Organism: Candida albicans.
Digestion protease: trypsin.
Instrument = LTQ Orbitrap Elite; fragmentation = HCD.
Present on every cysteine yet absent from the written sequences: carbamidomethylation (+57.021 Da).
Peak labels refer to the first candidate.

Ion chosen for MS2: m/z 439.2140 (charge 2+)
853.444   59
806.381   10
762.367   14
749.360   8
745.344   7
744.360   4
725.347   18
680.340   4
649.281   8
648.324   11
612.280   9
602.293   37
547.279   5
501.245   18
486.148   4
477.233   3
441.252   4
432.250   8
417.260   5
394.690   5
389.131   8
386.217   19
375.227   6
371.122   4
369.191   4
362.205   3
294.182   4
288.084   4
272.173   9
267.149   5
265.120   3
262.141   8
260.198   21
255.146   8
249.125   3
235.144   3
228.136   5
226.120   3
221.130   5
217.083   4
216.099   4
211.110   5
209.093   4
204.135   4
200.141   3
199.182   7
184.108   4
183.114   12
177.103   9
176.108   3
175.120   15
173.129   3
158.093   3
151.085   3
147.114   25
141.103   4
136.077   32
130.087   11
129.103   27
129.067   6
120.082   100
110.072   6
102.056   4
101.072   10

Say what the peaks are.
175.120 y1, 272.173 y2, 386.217 y3, 501.245 y4, 602.293 y5, 749.360 y6, 806.381 y7, 129.067 b2, 158.093 y1-NH3, 255.146 y2-NH3, 369.191 y3-NH3, 394.690 y7-H2O²⁺, 101.072 a2, 120.082 imm(F)

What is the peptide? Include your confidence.
AGFTDNPR
How sure: 99%
Runners-up: none